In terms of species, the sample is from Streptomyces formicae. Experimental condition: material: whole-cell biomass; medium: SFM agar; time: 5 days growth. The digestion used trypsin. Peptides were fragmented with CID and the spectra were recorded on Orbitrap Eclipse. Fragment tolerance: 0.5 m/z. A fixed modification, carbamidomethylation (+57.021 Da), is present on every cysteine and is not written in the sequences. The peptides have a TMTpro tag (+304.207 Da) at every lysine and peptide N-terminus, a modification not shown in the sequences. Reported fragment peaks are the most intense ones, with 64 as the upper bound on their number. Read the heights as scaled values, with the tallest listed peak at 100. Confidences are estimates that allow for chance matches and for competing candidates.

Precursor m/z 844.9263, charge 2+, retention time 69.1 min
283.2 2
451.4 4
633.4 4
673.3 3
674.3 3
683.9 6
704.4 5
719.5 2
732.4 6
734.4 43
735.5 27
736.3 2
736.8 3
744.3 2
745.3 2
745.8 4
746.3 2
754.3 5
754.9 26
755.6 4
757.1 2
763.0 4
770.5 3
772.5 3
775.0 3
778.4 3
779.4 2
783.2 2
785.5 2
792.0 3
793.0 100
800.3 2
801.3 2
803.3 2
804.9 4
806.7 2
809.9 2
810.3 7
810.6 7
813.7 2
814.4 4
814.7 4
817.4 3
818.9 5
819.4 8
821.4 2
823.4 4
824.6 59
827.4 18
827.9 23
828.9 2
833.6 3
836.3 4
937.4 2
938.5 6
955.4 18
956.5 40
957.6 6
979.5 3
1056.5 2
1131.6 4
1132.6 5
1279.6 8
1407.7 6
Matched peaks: 283.2 [y2] | 955.4 [y8] | 1056.5 [y9] | 633.4 [b3] | 734.4 [b4] | 1131.6 [b8] | 937.4 [y8-H2O] | 938.5 [y8-NH3] | 813.7 [b5-H2O] | 814.4 [b5-NH3] | 735.5 [b4 iso1]
Potential peptides: {"LNTTPDGQFQTY": "60%"}